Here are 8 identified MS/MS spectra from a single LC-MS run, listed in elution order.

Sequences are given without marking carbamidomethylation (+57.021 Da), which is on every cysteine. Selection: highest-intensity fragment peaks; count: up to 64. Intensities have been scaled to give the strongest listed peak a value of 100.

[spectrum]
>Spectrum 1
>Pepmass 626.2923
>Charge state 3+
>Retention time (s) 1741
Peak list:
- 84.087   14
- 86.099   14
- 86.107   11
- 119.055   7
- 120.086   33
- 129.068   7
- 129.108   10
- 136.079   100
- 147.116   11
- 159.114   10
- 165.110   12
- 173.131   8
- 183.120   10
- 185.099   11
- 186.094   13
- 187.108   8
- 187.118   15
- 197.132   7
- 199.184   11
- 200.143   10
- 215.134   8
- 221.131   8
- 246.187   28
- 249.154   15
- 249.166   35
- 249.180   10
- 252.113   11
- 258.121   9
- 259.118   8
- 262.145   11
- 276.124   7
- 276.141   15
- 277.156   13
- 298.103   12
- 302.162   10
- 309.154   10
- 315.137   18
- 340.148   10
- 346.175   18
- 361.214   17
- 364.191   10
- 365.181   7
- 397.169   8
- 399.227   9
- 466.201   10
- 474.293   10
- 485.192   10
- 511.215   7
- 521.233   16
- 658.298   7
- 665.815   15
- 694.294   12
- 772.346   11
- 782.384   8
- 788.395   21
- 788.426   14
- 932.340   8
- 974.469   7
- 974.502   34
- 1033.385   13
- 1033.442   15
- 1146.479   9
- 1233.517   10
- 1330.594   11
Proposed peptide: ATFQVPSITCNHCVDK
Est. probability: 0.99
Precursor mass error: -3.0 ppm; Share of listed intensity explained: 20%; Bonds covered: 11 of 15; Species: Helicobacter pylori; Order not fixed by the main ion series: A1-V5
Ion assignments: 361.214 y3; 521.233 y4; 1033.442 y8; 665.815 y11²⁺; 86.099 imm. L/I; 147.116 y1; 262.145 y2; 1330.594 y11; 252.113 y4-H2O²⁺; 772.346 y6; 302.162 b3-H2O; 1233.517 y10; 1146.479 y9; 932.340 y7; 658.298 y5

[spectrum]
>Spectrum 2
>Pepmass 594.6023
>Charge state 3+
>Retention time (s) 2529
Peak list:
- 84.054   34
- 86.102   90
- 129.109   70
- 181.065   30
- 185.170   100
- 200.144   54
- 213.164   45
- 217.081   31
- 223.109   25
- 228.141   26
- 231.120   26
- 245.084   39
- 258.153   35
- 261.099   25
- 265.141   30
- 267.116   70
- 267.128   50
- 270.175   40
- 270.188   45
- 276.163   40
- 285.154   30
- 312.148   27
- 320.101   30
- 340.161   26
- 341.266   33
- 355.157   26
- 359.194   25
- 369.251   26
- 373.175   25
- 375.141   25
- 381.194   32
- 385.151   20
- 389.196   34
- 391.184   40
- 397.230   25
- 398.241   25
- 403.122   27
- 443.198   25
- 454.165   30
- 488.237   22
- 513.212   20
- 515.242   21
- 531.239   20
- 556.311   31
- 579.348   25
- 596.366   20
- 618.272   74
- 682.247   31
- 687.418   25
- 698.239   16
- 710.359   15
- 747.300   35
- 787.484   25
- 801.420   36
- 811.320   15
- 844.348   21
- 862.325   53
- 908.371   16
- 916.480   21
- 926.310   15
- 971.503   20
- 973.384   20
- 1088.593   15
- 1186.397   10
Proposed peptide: LVGVLNMEDESGM[Oxidation]DEK
Est. probability: 0.99
Precursor mass error: -0.5 ppm; Share of listed intensity explained: 31%; Bonds covered: 9 of 15; Species: Helicobacter pylori; Order not fixed by the main ion series: L1-V2, L5-N6, M7-E8, S11-M13, E15-K16
Ion assignments: 185.170 a2; 618.272 y6-CH4SO; 213.164 b2; 276.163 y2; 270.175 b3; 391.184 y3; 258.153 y2-H2O; 682.247 y6; 369.251 b4; 261.099 y4-NH3²⁺; 373.175 y3-H2O; 375.141 internal NME; 579.348 b6-NH3; 531.239 y5-CH4SO; 971.503 b9; 596.366 b6; 811.320 y7; 926.310 y8; 1186.397 y10

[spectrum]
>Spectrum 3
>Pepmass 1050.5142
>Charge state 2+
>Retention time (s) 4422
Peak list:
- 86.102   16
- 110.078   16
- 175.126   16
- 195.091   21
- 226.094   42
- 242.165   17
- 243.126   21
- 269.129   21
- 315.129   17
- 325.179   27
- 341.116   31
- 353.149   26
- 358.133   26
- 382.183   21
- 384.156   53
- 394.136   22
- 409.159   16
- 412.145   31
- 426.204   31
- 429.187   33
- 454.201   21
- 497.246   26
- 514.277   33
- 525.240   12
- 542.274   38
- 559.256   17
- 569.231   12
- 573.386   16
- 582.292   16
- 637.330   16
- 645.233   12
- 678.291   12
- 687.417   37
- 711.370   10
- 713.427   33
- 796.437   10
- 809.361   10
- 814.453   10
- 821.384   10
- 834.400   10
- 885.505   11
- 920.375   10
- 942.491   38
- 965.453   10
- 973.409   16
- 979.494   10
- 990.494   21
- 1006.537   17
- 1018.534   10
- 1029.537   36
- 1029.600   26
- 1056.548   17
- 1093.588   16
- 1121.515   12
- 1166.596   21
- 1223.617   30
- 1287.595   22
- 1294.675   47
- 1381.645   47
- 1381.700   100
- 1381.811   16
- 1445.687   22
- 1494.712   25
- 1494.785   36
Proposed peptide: NGADALISAGHSGATM[Oxidation]GLATLR
Est. probability: 0.90
Precursor mass error: -13.9 ppm; Share of listed intensity explained: 27%; Bonds covered: 8 of 21; Species: Helicobacter pylori; Order not fixed by the main ion series: N1-D4, S8-H11, G13-G17, L18-L21
Ion assignments: 226.094 b3-NH3; 542.274 b6; 429.187 b5; 514.277 a6; 341.116 b4-NH3; 412.145 b5-NH3; 1029.600 y11-CH4SO; 358.133 b4; 1445.687 y15; 990.494 b11-NH3; 1006.537 y10; 637.330 b7-H2O; 175.126 y1; 573.386 y5; 1093.588 y11; 525.240 b6-NH3

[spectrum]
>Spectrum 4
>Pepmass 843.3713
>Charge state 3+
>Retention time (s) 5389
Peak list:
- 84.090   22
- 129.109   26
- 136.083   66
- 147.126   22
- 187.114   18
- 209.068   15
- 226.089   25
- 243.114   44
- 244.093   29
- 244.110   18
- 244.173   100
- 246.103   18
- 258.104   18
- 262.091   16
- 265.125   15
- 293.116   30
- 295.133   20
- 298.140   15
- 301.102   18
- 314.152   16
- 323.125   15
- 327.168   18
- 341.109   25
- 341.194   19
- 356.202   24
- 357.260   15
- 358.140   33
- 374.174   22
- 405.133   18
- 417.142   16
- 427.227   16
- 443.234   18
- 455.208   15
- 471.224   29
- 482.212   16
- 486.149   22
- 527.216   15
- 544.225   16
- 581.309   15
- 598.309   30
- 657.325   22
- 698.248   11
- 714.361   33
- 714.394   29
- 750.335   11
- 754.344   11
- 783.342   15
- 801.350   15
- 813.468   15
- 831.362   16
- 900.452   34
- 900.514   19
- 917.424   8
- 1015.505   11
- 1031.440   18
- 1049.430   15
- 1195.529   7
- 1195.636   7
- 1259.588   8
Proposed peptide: VGVGCTSLGSMYEDGDSVDQNIPK
Est. probability: 0.90
Precursor mass error: -11.3 ppm; Share of listed intensity explained: 21%; Bonds covered: 6 of 23; Species: Helicobacter pylori; Order not fixed by the main ion series: V1-G15, D19-N21, P23-K24
Ion assignments: 244.173 y2; 900.452 b10-H2O; 714.394 y6; 129.109 a2; 900.514 y8; 357.260 y3; 455.208 b5-H2O; 813.468 y7; 1015.505 y9

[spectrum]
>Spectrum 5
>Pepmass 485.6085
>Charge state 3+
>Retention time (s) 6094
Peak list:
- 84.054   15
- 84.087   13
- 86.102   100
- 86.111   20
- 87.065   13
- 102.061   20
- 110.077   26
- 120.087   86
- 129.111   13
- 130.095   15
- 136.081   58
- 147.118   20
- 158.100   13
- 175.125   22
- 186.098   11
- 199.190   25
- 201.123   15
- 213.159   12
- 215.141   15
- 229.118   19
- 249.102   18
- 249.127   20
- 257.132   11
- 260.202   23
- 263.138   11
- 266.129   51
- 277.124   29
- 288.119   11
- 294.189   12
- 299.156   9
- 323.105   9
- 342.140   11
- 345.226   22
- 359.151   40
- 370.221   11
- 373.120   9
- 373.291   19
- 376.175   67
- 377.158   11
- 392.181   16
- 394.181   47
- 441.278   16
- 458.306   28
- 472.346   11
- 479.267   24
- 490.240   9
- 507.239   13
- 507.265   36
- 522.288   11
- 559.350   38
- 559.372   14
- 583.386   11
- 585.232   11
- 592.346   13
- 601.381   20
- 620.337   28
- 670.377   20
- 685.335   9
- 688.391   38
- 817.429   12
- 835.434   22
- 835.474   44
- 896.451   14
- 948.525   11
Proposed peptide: HQQIIFETLGIR
Est. probability: 0.99
Precursor mass error: -0.3 ppm; Share of listed intensity explained: 40%; Bonds covered: 9 of 11; Species: Helicobacter pylori; Order not fixed by the main ion series: H1-Q2, G10-I11
Ion assignments: 376.175 b3-H2O; 266.129 b2; 394.181 b3; 835.474 y7; 559.350 y5; 688.391 y6; 507.265 b4; 458.306 y4; 620.337 b5; 479.267 a4; 345.226 y3; 175.125 y1; 670.377 y6-H2O; 249.102 b2-NH3; 441.278 y4-NH3; 896.451 b7; 592.346 a5; 129.111 imm. R; 817.429 y7-H2O; 377.158 b3-NH3; 948.525 y8; 490.240 b4-NH3

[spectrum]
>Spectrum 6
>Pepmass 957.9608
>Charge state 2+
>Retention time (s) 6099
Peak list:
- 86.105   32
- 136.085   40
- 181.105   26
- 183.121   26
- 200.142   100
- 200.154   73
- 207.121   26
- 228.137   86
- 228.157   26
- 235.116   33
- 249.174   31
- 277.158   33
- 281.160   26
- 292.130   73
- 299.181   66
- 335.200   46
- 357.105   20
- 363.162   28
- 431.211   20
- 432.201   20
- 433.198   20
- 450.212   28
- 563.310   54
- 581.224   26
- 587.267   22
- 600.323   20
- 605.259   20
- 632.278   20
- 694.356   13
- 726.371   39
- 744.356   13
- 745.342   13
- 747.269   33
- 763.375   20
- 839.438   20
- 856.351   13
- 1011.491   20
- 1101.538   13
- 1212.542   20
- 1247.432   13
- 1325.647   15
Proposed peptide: NIAYQISNGDIYLDTSK
Est. probability: 0.99
Precursor mass error: -15.7 ppm; Share of listed intensity explained: 54%; Bonds covered: 10 of 16; Species: Helicobacter pylori; Order not fixed by the main ion series: N1-I2, Y4-Q5, S7-N8, G9-D10, T15-K17
Ion assignments: 200.142 a2; 228.137 b2; 292.130 internal YQ; 299.181 b3; 563.310 y5; 335.200 y3; 726.371 y6; 277.158 internal IY; 363.162 internal AYQ; 450.212 y4; 281.160 b3-H2O; 432.201 y4-H2O; 433.198 y4-NH3; 839.438 y7; 1011.491 y9; 1212.542 y11; 1325.647 y12

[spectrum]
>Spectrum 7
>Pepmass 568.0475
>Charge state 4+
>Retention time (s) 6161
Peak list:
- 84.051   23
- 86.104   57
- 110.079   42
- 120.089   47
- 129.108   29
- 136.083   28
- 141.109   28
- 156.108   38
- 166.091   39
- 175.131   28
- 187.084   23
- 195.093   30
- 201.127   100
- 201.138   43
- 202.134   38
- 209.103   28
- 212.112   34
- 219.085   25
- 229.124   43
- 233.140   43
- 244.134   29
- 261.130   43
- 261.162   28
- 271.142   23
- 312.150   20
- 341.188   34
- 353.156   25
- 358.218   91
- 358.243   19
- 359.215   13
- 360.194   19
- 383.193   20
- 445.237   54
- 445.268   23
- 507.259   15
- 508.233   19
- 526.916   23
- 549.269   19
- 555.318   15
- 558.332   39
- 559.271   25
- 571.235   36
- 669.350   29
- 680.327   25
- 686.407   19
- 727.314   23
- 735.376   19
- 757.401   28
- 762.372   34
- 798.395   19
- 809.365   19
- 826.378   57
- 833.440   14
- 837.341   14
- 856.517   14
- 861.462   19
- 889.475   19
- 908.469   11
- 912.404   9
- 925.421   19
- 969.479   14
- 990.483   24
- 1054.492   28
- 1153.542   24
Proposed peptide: DIVNIM[Oxidation]ASHGVPYVAQLSPNK
Est. probability: 0.99
Precursor mass error: +1.6 ppm; Share of listed intensity explained: 34%; Bonds covered: 11 of 20; Order not fixed by the main ion series: D1-I2, V3-I5, M6-G10, P12-Y13, N20-K21
Ion assignments: 201.127 a2; 358.218 y3; 445.237 y4; 229.124 b2; 558.332 y5; 341.188 y3-NH3; 669.350 y6-NH3; 244.134 y2-NH3; 261.162 y2; 757.401 y7; 1054.492 b10; 353.156 internal ASHG; 1153.542 b11; 360.194 internal VPY; 686.407 y6; 555.318 b5; 856.517 y8; 359.215 y3 isotope

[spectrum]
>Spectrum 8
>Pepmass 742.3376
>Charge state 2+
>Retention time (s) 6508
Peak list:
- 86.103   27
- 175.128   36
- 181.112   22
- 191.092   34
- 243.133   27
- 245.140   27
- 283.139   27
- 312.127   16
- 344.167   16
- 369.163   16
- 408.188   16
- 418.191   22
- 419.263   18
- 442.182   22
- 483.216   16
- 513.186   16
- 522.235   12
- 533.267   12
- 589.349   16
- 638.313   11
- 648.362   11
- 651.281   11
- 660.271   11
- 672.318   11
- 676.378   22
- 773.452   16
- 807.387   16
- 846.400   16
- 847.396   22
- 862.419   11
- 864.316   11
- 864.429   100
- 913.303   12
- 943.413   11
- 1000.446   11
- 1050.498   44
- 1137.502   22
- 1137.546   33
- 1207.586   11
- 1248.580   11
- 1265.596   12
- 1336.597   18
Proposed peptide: M[Oxidation]AQSWGMSGIMLR
Est. probability: 0.99
Precursor mass error: -11.8 ppm; Share of listed intensity explained: 43%; Bonds covered: 8 of 12; Species: Helicobacter pylori; Order not fixed by the main ion series: G9-R13
Ion assignments: 864.429 y8; 1050.498 y9; 191.092 a2; 1137.546 y10; 283.139 b3-CH4SO; 676.378 y6; 847.396 y8-NH3; 1336.597 y12; 589.349 y5; 807.387 y7; 846.400 y8-H2O; 1265.596 y11; 1248.580 y11-NH3

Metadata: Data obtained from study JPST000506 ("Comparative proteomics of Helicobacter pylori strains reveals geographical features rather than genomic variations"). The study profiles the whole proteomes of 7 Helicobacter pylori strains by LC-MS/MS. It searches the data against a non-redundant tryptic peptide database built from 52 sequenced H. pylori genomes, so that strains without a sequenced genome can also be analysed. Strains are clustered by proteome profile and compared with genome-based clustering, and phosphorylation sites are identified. Bacterial cell lysates digested with trypsin, with phosphopeptide analysis; LC-MS/MS on Q Exactive and TripleTOF 5600 instruments. Protease for the digest: trypsin.